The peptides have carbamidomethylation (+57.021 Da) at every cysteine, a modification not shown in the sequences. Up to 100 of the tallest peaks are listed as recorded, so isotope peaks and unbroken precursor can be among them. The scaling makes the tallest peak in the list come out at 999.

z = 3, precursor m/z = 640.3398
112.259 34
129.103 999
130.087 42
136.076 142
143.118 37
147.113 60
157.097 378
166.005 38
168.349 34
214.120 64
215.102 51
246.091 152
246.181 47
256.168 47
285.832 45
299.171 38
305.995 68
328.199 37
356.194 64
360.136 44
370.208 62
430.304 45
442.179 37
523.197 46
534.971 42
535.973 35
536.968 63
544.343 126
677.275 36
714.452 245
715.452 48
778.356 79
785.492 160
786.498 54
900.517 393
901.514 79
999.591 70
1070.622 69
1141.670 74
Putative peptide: [Carbamyl]-IVNMNYAAVDAGINALVK (prob. 85%)
Molecular formula: C84H139N23O26S
Monoisotopic mass: 1917.9982 Da
Precursor error: -0.3 ppm
Intensity explained: 88%
Protein match: Pyruvate:ferredoxin oxidoreductase (pfo, Q183B6)
Position in protein: 596-613
Precursor neutral mass: 1917.998 Da
Peaks accounted for:
129.103 a1
130.087 y1-NH3
136.076 immonium Y
147.113 y1
157.097 b1
214.120 int VN
215.102 int VD
246.091 int NM
246.181 y2
256.168 b2
299.171 int INA
356.194 int AGIN
360.136 int NMN
370.208 b3
430.304 y4
523.197 int NMNY
544.343 y5
714.452 y7
715.452 y7 13C
778.356 b6
785.492 y8
786.498 y8 13C
900.517 y9
901.514 y9 13C
999.591 y10
1070.622 y11
1141.670 y12

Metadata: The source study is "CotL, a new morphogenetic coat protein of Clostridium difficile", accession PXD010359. The sample under study is from Clostridioides difficile 630. Proteins were cut into peptides with trypsin. Instrument: Q Exactive HF (fragmentation by HCD).